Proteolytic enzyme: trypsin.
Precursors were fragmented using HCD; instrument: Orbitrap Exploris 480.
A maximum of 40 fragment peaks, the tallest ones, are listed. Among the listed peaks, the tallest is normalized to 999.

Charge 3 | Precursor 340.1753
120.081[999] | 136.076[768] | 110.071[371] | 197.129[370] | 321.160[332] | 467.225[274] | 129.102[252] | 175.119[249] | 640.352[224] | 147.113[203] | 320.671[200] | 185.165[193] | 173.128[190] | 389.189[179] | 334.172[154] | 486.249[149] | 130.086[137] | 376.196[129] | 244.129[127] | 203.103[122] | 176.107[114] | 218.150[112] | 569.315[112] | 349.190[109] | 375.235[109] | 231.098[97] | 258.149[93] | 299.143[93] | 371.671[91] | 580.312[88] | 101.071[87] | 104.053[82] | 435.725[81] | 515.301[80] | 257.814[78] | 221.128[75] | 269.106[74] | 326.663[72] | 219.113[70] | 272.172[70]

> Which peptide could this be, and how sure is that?
QLYQHMAK (prob. 0.99)

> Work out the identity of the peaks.
147.113 y1, 218.150 y2, 349.190 y3, 486.249 y4, 389.189 y6 2+, 129.102 y1-H2O, 130.086 y1-NH3, 299.143 y5-NH3 2+, 326.663 b5-H2O 2+, 101.071 a1, 334.172 precursor-H2O 3+, 104.053 imm M, 110.071 imm H, 136.076 imm Y

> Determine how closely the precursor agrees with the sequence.
The theoretical m/z is 340.1761, which gives an error of -2.5 ppm.

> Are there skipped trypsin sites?
There are none.